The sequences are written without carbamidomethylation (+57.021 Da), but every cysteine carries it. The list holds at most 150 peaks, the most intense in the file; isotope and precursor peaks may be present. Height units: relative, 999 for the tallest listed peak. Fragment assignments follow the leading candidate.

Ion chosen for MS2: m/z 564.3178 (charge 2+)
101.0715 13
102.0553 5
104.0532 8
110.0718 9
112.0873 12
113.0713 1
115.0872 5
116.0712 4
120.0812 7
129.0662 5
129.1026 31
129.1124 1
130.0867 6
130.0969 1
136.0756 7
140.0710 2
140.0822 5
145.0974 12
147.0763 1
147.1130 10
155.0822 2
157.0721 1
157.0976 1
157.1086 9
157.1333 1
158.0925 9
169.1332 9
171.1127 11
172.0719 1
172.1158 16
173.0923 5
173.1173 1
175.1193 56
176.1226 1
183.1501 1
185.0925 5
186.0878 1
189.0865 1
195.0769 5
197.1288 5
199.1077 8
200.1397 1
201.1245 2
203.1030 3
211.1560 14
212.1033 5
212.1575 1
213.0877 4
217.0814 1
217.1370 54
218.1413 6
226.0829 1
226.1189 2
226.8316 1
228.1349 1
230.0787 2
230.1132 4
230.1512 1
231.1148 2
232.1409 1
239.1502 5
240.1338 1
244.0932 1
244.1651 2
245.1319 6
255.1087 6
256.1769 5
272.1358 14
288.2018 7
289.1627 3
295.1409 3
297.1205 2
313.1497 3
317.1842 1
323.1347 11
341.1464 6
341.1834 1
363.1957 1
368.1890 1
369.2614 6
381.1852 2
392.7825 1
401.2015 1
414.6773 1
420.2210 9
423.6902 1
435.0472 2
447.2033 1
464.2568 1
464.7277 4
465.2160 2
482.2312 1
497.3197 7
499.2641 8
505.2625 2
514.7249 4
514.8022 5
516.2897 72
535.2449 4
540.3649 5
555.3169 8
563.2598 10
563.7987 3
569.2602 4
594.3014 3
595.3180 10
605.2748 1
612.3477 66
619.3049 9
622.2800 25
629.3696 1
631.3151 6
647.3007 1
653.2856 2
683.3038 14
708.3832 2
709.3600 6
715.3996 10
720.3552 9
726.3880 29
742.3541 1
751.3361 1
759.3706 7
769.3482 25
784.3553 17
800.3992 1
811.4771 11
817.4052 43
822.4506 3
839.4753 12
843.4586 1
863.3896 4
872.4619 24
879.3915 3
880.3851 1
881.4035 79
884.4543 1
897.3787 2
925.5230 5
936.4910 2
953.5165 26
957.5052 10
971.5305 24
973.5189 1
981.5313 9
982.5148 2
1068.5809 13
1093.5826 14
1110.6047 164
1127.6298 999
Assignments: 175.12 [y1], 289.16 [y2], 516.29 [y4], 631.32 [y5], 759.37 [y6], 872.46 [y7], 971.53 [y8], 256.18 [b2], 369.26 [b3], 497.32 [b4], 612.35 [b5], 726.39 [b6], 839.48 [b7], 953.52 [b8], 157.11 [y1-H2O], 158.09 [y1-NH3], 272.14 [y2-NH3], 499.26 [y4-NH3], 742.35 [y6-NH3], 239.15 [b2-NH3], 595.32 [b5-NH3], 708.38 [b6-H2O], 709.36 [b6-NH3], 822.45 [b7-NH3], 936.49 [b8-NH3], 129.11 [a1], 811.48 [a7], 925.52 [a8], 555.32 [precursor-H2O++], 1127.63 [precursor], 101.07 [Imm-Q], 112.09 [Imm-R-NH3], 176.12 [y1 iso1]
Sequences that fit:
  RVLQDNINR (prob. 0.99)
PTMs: none | Calculated mass: 1126.6207 Da | Precursor error: +0.3 ppm | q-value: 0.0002 | Order not fixed by the main ion series: none

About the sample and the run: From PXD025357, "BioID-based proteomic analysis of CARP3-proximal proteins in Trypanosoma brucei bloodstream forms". The sample was sourced from Trypanosoma brucei. Conditions of this sample: material: cells; time: bloodstream form. The digesting enzyme was trypsin. Which instrument? Q Exactive. Multiply charged fragments may be listed at their singly charged m/z, since the data were charge-deconvoluted.